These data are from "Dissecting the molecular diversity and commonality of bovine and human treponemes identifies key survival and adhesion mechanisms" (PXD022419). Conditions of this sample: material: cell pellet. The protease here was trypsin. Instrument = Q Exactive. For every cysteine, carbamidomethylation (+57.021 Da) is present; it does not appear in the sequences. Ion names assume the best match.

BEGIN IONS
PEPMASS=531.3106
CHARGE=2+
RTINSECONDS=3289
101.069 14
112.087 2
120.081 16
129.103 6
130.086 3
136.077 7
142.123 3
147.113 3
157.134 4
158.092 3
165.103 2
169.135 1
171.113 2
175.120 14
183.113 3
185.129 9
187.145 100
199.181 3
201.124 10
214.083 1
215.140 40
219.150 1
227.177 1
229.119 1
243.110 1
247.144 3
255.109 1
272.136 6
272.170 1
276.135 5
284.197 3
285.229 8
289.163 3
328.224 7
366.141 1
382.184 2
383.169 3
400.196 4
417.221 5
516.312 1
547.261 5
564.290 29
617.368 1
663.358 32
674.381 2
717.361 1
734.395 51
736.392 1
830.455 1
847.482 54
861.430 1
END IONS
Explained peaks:
* 175.120 = y1 +R
* 289.163 = y2 +N
* 417.221 = y3 +Q
* 564.290 = y4 +F
* 663.358 = y5 +V
* 734.395 = y6 +A
* 847.482 = y7 +L
* 215.140 = b2 +TL
* 328.224 = b3 +L
* 158.092 = y1-NH3
* 272.136 = y2-NH3
* 400.196 = y3-NH3
* 547.261 = y4-NH3
* 830.455 = y7-NH3
* 187.145 = a2
* 157.134 = LA-CO internal
* 171.113 = AV internal
* 185.129 = LA internal
* 199.181 = LL-CO internal
* 219.150 = VF-CO internal
* 227.177 = LL internal
* 243.110 = QN internal
* 247.144 = VF internal
* 276.135 = FQ internal
* 284.197 = LAV internal
* 112.087 = imm(R-NH3)
* 120.081 = imm(F)
Interpretation: TLLAVFQNR
Posterior probability: 99%
Also possible: none in contention
Molecular formula: C48H80N14O13 | Precursor error: +3.5 ppm | Cleavages seen: 7 of 8 | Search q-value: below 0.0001